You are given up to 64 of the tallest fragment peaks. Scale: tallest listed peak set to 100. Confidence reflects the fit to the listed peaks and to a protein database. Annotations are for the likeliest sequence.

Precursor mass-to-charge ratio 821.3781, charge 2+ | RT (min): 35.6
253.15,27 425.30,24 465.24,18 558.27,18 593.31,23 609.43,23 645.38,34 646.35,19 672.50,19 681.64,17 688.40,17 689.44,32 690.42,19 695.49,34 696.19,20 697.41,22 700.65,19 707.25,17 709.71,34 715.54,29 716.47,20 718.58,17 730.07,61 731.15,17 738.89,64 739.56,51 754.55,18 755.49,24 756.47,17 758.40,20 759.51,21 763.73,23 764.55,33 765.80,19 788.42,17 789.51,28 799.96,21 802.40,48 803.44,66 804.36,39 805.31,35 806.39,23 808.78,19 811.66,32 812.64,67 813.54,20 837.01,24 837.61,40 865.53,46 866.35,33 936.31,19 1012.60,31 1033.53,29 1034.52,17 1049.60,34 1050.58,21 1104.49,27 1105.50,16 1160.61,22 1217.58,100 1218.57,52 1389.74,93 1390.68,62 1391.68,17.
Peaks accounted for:
1217.58: b_11
1389.74: y_12
812.64: p-H2O++
738.89: b_13++
1390.68: y_12 isotope
1218.57: b_11 isotope
837.61: y_7
695.49: y_12++
1049.60: y_9
1033.53: b_9
1104.49: b_10
253.15: b_2
425.30: y_3
609.43: y_5
593.31: b_5
1160.61: y_10-NH3
1050.58: y_9 isotope
465.24: b_4
1034.52: b_9 isotope
788.42: b_7-NH3
1105.50: b_10 isotope
Assignment: DHPDQPDLDAIKMF
Confidence in the match: confident, 99%
Theoretical neutral mass: 1640.7505 Da
Precursor mass error: -5.4 ppm
Matched intensity: 41%
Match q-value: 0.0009
Protein match: CUGBP Elav-like family member 1 (CELF1, Q92879)
Taxon: Homo sapiens
Measured neutral mass: 1640.742 Da
Residues whose order the peaks leave open: D1-H2, P3-D4, P6-D7, L8-D9, K12-M13

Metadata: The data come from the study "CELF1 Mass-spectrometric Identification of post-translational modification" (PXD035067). The sample was obtained from Homo sapiens. Sample conditions: strain: MCF-10A; material: cells, GFP-CELF1 immunoprecipitate gel band; genotype: overexpression of GFP-tagged wild-type CELF1; extract: chymotrypsin digest. Digestion of the proteins employed chymotrypsin. MS2 spectra: CID, acquired on Orbitrap Fusion Lumos. Fragment masses are of low resolution, good to about 0.5 m/z.